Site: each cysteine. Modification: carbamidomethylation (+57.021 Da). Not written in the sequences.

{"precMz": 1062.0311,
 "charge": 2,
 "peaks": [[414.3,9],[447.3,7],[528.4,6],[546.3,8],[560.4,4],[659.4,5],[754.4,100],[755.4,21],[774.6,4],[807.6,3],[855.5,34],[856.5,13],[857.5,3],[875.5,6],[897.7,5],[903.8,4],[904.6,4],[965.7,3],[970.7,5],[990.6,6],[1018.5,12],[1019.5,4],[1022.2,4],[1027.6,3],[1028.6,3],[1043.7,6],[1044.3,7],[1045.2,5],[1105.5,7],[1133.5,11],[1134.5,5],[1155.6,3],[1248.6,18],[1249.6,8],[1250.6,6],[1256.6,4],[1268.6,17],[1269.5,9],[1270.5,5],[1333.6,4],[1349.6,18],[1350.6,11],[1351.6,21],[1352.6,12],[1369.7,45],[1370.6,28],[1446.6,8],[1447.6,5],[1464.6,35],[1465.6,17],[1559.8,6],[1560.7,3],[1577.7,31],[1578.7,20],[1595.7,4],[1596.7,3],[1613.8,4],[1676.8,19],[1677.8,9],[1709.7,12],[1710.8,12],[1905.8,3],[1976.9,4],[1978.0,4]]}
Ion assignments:
  414.3 y4
  754.4 y7 +PEN
  855.5 y8 +T
  1018.5 y9 +Y
  1133.5 y10 +D
  1248.6 y11 +D
  1349.6 y12 +T
  1464.6 y13 +D
  1577.7 y14 +L
  1676.8 y15 +V
  447.3 b4
  546.3 b5 +V
  659.4 b6 +L
  774.6 b7 +D
  875.5 b8 +T
  990.6 b9 +D
  1105.5 b10 +D
  1268.6 b11 +Y
  1369.7 b12 +T
  1595.7 b14 +PE
  1709.7 b15 +N
  1905.8 b17 +PV
  1976.9 b18 +A
  1446.6 y13-H2O
  1559.8 y14-H2O
  1351.6 b12-H2O
  755.4 y7 13C
  856.5 y8 13C
  1019.5 y9 13C
  1134.5 y10 13C
  1249.6 y11 13C
  1269.5 b11 13C
  1350.6 y12 13C
  1352.6 b12-H2O 13C
  1370.6 b12 13C
  1465.6 y13 13C
  1578.7 y14 13C
  1596.7 b14 13C
  1677.8 y15 13C
  1710.8 b15 13C
  1978.0 b18 13C
Potential peptides:
  YALVVLDTDDYTPENPVAK (confidence 0.99)
Modifications: none
Precursor mass error: +0.3 ppm
Intensity explained: 86%
Backbone bonds with an ion: 13 of 18
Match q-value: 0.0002
Taxon: Ceratopteris richardii
Measured neutral mass: 2122.048 Da

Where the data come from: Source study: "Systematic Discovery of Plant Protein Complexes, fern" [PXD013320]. The material is from Ceratopteris richardii. Experimental condition: run type: fraction series; material: frond extract; extract: native extract, size exclusion chromatography. The peptides result from digestion with trypsin. Acquisition instrument: Orbitrap Fusion. Expect fragment mass errors of up to 0.5 m/z.